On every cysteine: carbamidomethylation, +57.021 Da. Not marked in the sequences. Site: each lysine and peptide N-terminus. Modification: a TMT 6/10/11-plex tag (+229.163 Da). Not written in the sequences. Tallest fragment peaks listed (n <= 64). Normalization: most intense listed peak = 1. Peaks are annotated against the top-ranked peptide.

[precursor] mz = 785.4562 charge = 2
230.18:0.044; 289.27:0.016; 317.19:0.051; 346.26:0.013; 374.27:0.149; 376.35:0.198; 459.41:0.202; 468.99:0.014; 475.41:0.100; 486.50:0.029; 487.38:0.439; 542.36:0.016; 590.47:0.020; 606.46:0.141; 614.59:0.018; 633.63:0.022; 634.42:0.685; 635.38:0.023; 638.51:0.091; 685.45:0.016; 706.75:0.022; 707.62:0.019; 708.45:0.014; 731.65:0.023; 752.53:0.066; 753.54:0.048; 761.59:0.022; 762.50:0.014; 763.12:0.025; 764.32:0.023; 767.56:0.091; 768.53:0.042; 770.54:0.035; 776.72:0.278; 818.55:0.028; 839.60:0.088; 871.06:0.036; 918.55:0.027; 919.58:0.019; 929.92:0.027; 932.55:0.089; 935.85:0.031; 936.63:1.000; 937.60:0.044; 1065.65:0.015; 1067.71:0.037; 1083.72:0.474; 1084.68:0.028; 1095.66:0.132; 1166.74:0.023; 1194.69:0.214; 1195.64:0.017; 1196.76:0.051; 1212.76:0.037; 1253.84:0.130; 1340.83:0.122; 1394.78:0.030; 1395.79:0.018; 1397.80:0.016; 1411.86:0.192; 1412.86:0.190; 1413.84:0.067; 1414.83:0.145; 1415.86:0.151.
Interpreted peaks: 376.35: y1 | 475.41: y2 | 638.51: y3 | 752.53: y4 | 839.60: y5 | 936.63: y6 | 1083.72: y7 | 1196.76: y8 | 1253.84: y9 | 317.19: b1 | 374.27: b2 | 487.38: b3 | 634.42: b4 | 731.65: b5 | 818.55: b6 | 932.55: b7 | 1095.66: b8 | 1194.69: b9 | 918.55: y6-H2O | 1065.65: y7-H2O | 289.27: a1 | 346.26: a2 | 459.41: a3 | 606.46: a4 | 1067.71: a8 | 1166.74: a9 | 776.72: precursor-H2O^2 | 635.38: b4+i | 937.60: y6+i | 1084.68: y7+i | 1195.64: b9+i
Possible identities: {"SGIFPSNYVK": "confident, 99%"}
Elemental formula: C68[13C]8H118N14[15N]2O19; Precursor error: +0.7 ppm; Share of listed intensity explained: 75%; Protein: Intersectin-2 (ITSN2, Q9NZM3); Taxon: Homo sapiens; Neutral mass: 1568.898 Da

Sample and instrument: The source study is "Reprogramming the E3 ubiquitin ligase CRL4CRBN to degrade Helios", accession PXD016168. Sample species: Homo sapiens. Recorded for this sample: run type: fraction series; strain: Jurkat; material: cells; health: T-cell acute lymphoblastic leukemia cell line; time: 4 hours; tmt channels: vehicle (DMSO) x3, ALV1 1 µM, ALV2 1 µM; fraction: 15. Protein digestion was performed with trypsin. The fragmentation method was CID, and the measurements were made on Orbitrap Fusion Lumos. Expect fragment mass errors of up to 0.5 m/z.